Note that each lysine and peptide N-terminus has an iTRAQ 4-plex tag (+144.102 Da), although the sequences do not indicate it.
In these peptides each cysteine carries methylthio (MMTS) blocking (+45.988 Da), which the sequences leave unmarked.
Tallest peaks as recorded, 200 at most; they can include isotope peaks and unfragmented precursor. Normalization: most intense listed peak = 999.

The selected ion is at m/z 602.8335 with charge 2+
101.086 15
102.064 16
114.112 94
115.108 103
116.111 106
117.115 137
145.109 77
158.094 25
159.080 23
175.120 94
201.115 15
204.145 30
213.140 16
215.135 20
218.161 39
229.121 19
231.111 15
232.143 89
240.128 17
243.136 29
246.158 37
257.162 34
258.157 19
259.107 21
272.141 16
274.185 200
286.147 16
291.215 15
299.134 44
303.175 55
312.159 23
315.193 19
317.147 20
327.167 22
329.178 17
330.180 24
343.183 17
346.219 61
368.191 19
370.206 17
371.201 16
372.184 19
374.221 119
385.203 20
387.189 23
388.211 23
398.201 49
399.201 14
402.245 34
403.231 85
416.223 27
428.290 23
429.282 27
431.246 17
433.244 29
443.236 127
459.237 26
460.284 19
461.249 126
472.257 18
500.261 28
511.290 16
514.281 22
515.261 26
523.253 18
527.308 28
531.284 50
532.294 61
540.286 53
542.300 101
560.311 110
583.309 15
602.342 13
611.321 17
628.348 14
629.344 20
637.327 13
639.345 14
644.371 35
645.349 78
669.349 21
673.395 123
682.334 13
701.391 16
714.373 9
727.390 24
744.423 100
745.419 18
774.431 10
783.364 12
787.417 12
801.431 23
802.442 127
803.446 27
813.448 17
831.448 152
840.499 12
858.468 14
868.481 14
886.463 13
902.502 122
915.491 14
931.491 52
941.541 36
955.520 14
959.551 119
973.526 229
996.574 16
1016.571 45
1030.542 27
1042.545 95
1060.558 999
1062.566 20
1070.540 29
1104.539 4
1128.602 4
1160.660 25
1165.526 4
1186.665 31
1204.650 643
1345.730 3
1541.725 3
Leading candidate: SAASVIEEVR (prob. 99%)
Elemental formula: C48[13C]3H89N14[15N]O18 | Monoisotopic mass: 1203.6581 Da | Mass error: -4.7 ppm | Matched intensity: 44% | Bond coverage: 9 of 9 | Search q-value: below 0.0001 | Protein: Hopanoid biosynthesis associated radical SAM protein HpnJ (hpnJ, A0A2W1KBG4) | Position in protein: 231-240 | Organism: Acidithiobacillus ferrooxidans | Neutral mass: 1203.652 Da | Residues the ladder does not order: none
Fragment annotation:
y1 175.120
y2 274.185
y3 403.231
y5 645.349
y6 744.423
y7 831.448
y7^2 416.223
y8 902.502
y9 973.526
b1 232.143
b2 303.175
b3 374.221
b4 461.249
b5 560.311
b6 673.395
b7 802.442
b8 931.491
b9 1030.542
y1-NH3 158.094
y2-NH3 257.162
y6-NH3 727.390
y7-H2O 813.448
y9-H2O 955.520
b4-H2O 443.236
b5-H2O 542.300
a1 204.145
a3 346.219
tag ion 145.109
reporter ion 114.112
reporter ion 115.108
reporter ion 116.111
reporter ion 117.115
y6 iso1 745.419
b7 iso1 803.446

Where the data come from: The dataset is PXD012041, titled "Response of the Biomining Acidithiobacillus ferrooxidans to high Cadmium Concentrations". organism=Acidithiobacillus ferrooxidans ATCC 53993. Sample conditions: strain: ATCC 53993; material: cells; itraq mix: control (114), adapted to 100 mM CdSO4 (115), 60 min shock in 75 mM CdSO4 (116). Proteins were subjected to digestion with trypsin. Instrument of acquisition: TripleTOF 5600.